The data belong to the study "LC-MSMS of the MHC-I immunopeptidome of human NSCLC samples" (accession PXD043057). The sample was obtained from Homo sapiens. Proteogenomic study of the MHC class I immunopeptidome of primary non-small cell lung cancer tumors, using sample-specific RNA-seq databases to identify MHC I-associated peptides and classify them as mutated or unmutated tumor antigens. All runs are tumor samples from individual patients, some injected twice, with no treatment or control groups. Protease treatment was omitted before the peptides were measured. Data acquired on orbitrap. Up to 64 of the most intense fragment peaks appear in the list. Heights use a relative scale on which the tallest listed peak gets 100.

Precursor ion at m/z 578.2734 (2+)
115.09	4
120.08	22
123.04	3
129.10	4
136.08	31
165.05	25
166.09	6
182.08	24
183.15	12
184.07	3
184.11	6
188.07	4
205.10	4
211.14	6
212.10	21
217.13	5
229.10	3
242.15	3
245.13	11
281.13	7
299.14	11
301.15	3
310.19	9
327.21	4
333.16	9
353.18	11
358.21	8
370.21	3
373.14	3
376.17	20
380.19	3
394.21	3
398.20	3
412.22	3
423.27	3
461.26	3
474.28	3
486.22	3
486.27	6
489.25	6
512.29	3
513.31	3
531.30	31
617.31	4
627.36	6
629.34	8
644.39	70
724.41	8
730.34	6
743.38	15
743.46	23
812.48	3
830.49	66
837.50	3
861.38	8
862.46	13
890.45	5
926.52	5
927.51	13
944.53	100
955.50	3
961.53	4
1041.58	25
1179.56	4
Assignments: 120.08 [immonium F], 136.08 [immonium Y], 182.08 [y1], 229.10 [b2], 376.17 [b3], 461.26 [a4], 489.25 [b4], 617.31 [b5], 861.38 [b7]
Peptide matches:
#1 MPFLQEDLY (very strong, 99%)
Elemental formula: C54H78N10O16S
Protein: Supervillin (SVIL, O95425)
Position in protein: 2031-2039
Residues whose order the peaks leave open: M1-P2, E6-D7